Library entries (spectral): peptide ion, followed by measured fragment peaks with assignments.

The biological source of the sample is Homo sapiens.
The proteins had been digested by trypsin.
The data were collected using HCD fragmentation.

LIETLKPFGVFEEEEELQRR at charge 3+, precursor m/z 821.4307
```text
1) 110.0705 (0.06)
2) 120.0800 (0.12) imm F
3) 129.1014 (0.38)
4) 136.0748 (0.08)
5) 175.1178 (0.14) y1
6) 199.1792 (0.34) a2
7) 213.0856 (0.07) internal ET-H2O
8) 215.1377 (0.04) internal TL
9) 227.1740 (0.17) b2
10) 231.0961 (0.04) internal ET
11) 242.1848 (0.05) internal LK
12) 243.1322 (0.03) internal IE
13) 302.1481 (0.02) internal PFG
14) 310.1560 (0.02)
15) 326.1691 (0.08) internal IET-H2O
16) 344.1791 (0.05) internal IET
17) 356.2158 (0.06) b3
18) 373.2216 (0.02) internal KPF
19) 401.2150 (0.02) internal PFGV
20) 415.7255 (0.02) y6++
21) 429.2677 (0.02) a4
22) 439.2524 (0.09) b4-H2O
23) 457.2629 (0.08) b4
24) 480.2459 (0.02) y7++
25) 542.3509 (0.02)
26) 543.2748 (0.03)
27) 544.7668 (0.02) y8++
28) 550.3311 (0.01)
29) 552.3362 (0.03) b5-H2O
30) 572.3579 (0.01) y4
31) 631.6514 (0.03)
32) 656.3591 (0.04)
33) 682.8226 (0.01) y10++
34) 740.3724 (0.04)
35) 746.0415 (0.05) y18+++
36) 760.8657 (0.03) y12++
37) 783.7346 (0.03) y19+++
38) 874.4153 (0.07) y14-NH3++
39) 882.9258 (1.00) y14++
40) 937.9662 (0.02) y15-H2O++
41) 938.4606 (0.05) y15-NH3++
42) 946.9730 (0.26) y15++
43) 1003.5156 (0.13) y16++
44) 1054.0389 (0.14) y17++
45) 1109.5554 (0.05) y18-H2O++
46) 1110.0555 (0.09) y18-NH3++
47) 1118.5596 (0.21) y18++
48) 1119.0607 (0.32) y18++ isotope
49) 1200.5259 (0.01)
50) 1347.6079 (0.02) y10-NH3
51) 1364.6322 (0.02) y10
52) 1503.6934 (0.02) y12-NH3
53) 1590.7345 (0.02)
54) 1608.7520 (0.02)
55) 1747.8224 (0.02) y14-NH3
56) 1764.8502 (0.01) y14
```
Certainty: 99%